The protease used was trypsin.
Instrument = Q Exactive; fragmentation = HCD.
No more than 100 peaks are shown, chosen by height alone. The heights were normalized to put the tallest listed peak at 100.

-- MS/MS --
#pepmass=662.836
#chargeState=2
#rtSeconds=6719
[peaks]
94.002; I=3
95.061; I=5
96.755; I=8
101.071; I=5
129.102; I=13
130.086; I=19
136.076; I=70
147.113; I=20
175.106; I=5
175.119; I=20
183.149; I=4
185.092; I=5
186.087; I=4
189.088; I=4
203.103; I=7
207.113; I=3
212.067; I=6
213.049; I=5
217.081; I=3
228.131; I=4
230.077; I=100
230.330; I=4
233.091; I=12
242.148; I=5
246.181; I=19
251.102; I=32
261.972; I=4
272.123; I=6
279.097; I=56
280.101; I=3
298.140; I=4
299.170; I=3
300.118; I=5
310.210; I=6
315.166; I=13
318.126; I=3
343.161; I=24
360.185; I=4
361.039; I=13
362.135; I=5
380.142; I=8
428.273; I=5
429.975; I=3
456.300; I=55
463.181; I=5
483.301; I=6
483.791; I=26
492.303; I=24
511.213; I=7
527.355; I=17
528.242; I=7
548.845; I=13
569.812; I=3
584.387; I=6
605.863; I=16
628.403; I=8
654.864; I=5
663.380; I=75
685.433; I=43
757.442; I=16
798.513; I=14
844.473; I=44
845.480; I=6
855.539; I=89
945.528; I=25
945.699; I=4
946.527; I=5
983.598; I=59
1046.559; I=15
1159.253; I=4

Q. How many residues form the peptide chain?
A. It has 12 residues.

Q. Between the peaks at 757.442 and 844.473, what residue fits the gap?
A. That is a gap of 87.031, so it matches serine (S) (residue mass 87.032).

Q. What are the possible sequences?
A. YDTTSETAPIVK
Match probability: 99%
Alternatives: none close

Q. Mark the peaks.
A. y1-H2O (129.10), y1-NH3 (130.09), Imm-Y (136.08), y1 (147.11), y2 (246.18), a2 (251.10), b2 (279.10), b2+i (280.10), int DTT-H2O (300.12), int PIV (310.21), int DTT (318.13), b3-H2O (362.14), b3 (380.14), b4-H2O (463.18), y5 (527.36), y6 (628.40), y7 (757.44), y8 (844.47), y8+i (845.48), y9 (945.53), y9+i (946.53), y10 (1046.56)

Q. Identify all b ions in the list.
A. b2 and b3.

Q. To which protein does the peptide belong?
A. V-type proton ATPase subunit a (TRIADDRAFT_63669, B3RPL7, Trichoplax adhaerens), residues 677 to 688.